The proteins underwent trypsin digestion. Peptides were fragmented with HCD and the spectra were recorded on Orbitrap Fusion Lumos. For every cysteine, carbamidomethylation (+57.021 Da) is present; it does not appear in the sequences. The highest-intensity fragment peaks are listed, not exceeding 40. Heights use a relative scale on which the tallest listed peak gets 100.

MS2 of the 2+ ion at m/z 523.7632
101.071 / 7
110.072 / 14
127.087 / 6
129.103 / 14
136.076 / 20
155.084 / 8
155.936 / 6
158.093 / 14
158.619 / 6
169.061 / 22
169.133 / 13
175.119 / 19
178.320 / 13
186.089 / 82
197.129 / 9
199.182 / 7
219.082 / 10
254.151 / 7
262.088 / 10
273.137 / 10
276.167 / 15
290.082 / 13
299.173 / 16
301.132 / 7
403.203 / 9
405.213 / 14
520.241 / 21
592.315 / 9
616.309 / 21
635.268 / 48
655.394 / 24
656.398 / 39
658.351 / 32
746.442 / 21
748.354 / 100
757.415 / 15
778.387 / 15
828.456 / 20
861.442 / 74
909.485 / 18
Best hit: GQIIN[+0.9840]DETR
Confidence: very strong, 99%
Also possible: -
Chemical formula: C42H71N13O18
Monoisotopic mass: 1045.5040 Da
Matched intensity: 52%
Backbone bonds with an ion: 7 of 8
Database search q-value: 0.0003
What each peak is:
101.071	Imm-Q
158.093	a2+
169.061	b2-NH3+
175.119	y1+
186.089	b2+
276.167	y2+
299.173	b3+
405.213	y3+
520.241	y4+
635.268	y5+
748.354	y6+
861.442	y7+